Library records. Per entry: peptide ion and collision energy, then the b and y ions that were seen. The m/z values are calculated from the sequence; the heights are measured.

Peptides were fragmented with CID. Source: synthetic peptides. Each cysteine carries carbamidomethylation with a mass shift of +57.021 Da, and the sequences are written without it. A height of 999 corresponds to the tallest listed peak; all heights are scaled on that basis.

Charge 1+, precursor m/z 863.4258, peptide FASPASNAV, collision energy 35
390.198:20 (y4+)
474.235:60 (b5+)
558.288:999 (y6+)
561.267:70 (b6+)
645.320:509 (y7+)
675.310:190 (b7+)
716.357:20 (y8+)
746.347:559 (b8+)

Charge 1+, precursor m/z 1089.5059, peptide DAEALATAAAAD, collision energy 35
571.272:20 (b6+)
672.320:40 (b7+)
743.357:120 (b8+)
814.394:410 (b9+)
885.431:789 (b10+)
956.468:999 (b11+)

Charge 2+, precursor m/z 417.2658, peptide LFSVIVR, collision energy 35
261.160:500 (b2+)
274.187:40 (y2+)
348.192:60 (b3+)
360.724:30 (y6++)
387.271:10 (y3+)
486.340:70 (y4+)
560.344:20 (b5+)
573.372:999 (y5+)
720.440:30 (y6+)

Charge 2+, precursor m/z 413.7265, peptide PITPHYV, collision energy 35
211.144:320 (b2+)
273.655:160 (b5++)
281.150:300 (y2+)
312.192:120 (b3+)
355.187:999 (b6++)
365.200:20 (y6++)
418.208:250 (y3+)
515.261:180 (y4+)
546.303:340 (b5+)
616.309:849 (y5+)
709.367:50 (b6+)
729.393:90 (y6+)

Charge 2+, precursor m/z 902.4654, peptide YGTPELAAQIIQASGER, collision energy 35
304.162:10 (y2+)
322.140:10 (b3+)
361.183:90 (y3+)
448.215:170 (y4+)
501.272:10 (y9++)
519.252:260 (y5+)
548.235:20 (b5+)
628.852:60 (y12++)
647.311:450 (y6+)
661.319:50 (b6+)
732.356:90 (b7+)
741.899:999 (y14++)
760.395:559 (y7+)
792.423:110 (y15++)
803.393:60 (b8+)
820.934:10 (y16++)
873.479:350 (y8+)
931.452:70 (b9+)
1001.537:410 (y9+)
1044.536:150 (b10+)
1072.575:659 (y10+)
1143.612:490 (y11+)
1157.620:130 (b11+)
1256.696:200 (y12+)
1285.679:90 (b12+)
1356.716:80 (b13+)
1385.738:40 (y13+)
1443.748:50 (b14+)
1482.791:80 (y14+)
1629.812:20 (b16+)

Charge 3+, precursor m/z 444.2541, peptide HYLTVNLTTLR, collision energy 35
175.119:20 (y1+)
245.653:80 (y4++)
258.134:20 (b4++)
288.203:70 (y2+)
301.130:30 (b2+)
302.195:100 (y5++)
307.668:60 (b5++)
359.216:420 (y6++)
364.690:200 (b6++)
389.251:500 (y3+)
408.751:30 (y7++)
414.214:30 (b3+)
421.232:629 (b7++)
471.756:300 (b8++)
490.298:999 (y4+)
515.261:160 (b4+)
522.280:30 (b9++)
578.822:20 (b10++)
597.348:30 (y10++)
603.382:180 (y5+)
614.330:350 (b5+)
717.425:90 (y6+)
728.373:420 (b6+)
841.457:50 (b7+)

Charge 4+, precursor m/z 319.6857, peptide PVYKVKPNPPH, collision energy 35
156.077:280 (y1+)
175.595:160 (y3++)
197.128:190 (b2+)
244.647:90 (b4++)
253.130:110 (y2+)
263.485:180 (y7+++)
271.506:20 (b7+++)
281.143:90 (y5++)
294.181:200 (b5++)
306.184:30 (y8+++)
309.520:20 (b8+++)
341.871:60 (b9+++)
345.190:250 (y6++)
350.182:430 (y3+)
358.229:50 (b6++)
360.192:350 (b3+)
374.222:90 (b10+++)
393.561:999 (y10+++)
394.724:400 (y7++)
406.755:539 (b7++)
458.772:210 (y8++)
464.225:170 (y4+)
488.287:50 (b4+)
512.303:50 (b9++)
540.303:70 (y9++)
561.278:160 (y5+)

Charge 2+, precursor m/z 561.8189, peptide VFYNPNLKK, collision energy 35
247.144:306 (b2+)
275.208:59 (y2+)
388.292:71 (y3+)
410.207:106 (b3+)
438.751:388 (y7++)
488.766:94 (b8++)
502.335:47 (y4+)
512.285:611 (y8++)
524.250:188 (b4+)
599.388:482 (y5+)
621.303:35 (b5+)
713.430:423 (y6+)
735.346:35 (b6+)
848.430:82 (b7+)
876.494:999 (y7+)
976.525:82 (b8+)
1023.562:47 (y8+)

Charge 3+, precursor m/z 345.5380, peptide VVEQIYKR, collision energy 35
175.119:50 (y1+)
199.144:110 (b2+)
303.214:20 (y2+)
328.187:20 (b3+)
354.214:20 (y5++)
418.735:999 (y6++)
468.269:360 (y7++)

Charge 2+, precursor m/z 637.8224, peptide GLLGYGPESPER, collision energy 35
284.197:60 (b3+)
341.218:70 (b4+)
386.185:10 (y7++)
401.214:160 (y3+)
467.717:30 (y8++)
488.246:130 (y4+)
496.228:70 (y9++)
504.282:360 (b5+)
552.770:579 (y10++)
561.303:240 (b6+)
609.312:20 (y11++)
714.342:500 (y6+)
771.363:999 (y7+)
787.398:90 (b8+)
874.430:90 (b9+)
934.427:260 (y8+)
991.448:460 (y9+)
1100.526:30 (b11+)
1104.532:40 (y10+)